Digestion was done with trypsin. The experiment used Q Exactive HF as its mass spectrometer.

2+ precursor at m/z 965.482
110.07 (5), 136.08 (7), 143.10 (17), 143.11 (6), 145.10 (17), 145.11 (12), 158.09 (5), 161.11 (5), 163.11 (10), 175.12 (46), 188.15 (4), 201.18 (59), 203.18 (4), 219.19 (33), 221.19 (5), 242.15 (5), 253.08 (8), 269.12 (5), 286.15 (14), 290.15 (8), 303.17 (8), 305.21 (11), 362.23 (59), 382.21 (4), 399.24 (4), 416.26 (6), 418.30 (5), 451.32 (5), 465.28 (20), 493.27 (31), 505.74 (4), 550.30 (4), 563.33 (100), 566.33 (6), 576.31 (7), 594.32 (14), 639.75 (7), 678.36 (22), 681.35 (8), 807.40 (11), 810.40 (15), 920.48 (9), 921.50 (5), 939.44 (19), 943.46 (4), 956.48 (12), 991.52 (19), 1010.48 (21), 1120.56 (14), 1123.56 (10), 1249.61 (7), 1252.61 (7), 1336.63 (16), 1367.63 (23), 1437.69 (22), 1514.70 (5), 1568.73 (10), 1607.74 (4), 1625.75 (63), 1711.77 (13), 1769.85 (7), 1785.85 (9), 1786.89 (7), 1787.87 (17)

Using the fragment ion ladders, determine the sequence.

The precursor at m/z 965.482 with charge 2+ has a neutral mass of 1928.949 Da.

y ions in order from the C-terminus, measured from water plus a proton (19.018):
y1 175.12: +156.10 = R
y2 303.17: +128.05 = Q
y3 416.26: +113.09 = L/I
y4 563.33: +147.07 = F
y5 678.36: +115.03 = D
y6 807.40: +129.04 = E
y7 920.48: +113.08 = L/I
y8 991.52: +71.04 = A
y9 1120.56: +129.04 = E
y10 1249.61: +129.05 = E
y11 1336.63: +87.02 = S
y12 1437.69: +101.06 = T
y13 1568.73: +131.04 = M
MH+ - last y ion: 361.23 = G with the terminal +304.21

b series | from N-terminus | start H+ (1.007):
b1 362.23: +361.22 = G with the terminal +304.21
b2 493.27: +131.04 = M
b3 594.32: +101.05 = T
b4 681.35: +87.03 = S
b5 810.40: +129.05 = E
b6 939.44: +129.04 = E
b7 1010.48: +71.04 = A
b8 1123.56: +113.08 = L/I
b9 1252.61: +129.05 = E
b10 1367.63: +115.02 = D
b11 1514.70: +147.07 = F
Going from the last b ion to the whole peptide (MH+ minus water): 397.25 = a gap (residues unknown)

Spectrum assigned to [iTRAQ8plex]-GMTSEEALEDFLQR (calc. 1928.946 Da). Note that the steps do not separate L from I.

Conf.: 0.99
Assignments:
m/z 175.12: y1
m/z 303.17: y2
m/z 416.26: y3
m/z 563.33: y4
m/z 678.36: y5
m/z 807.40: y6
m/z 920.48: y7
m/z 991.52: y8
m/z 1120.56: y9
m/z 1249.61: y10
m/z 1336.63: y11
m/z 1437.69: y12
m/z 1568.73: y13
m/z 362.23: b1
m/z 493.27: b2
m/z 594.32: b3
m/z 681.35: b4
m/z 810.40: b5
m/z 939.44: b6
m/z 1010.48: b7
m/z 1123.56: b8
m/z 1252.61: b9
m/z 1367.63: b10
m/z 1514.70: b11
m/z 158.09: y1-NH3
m/z 286.15: y2-NH3
m/z 399.24: y3-NH3
m/z 576.31: b3-H2O
m/z 465.28: a2
m/z 566.33: a3
m/z 956.48: p-H2O++
m/z 242.15: internal LQ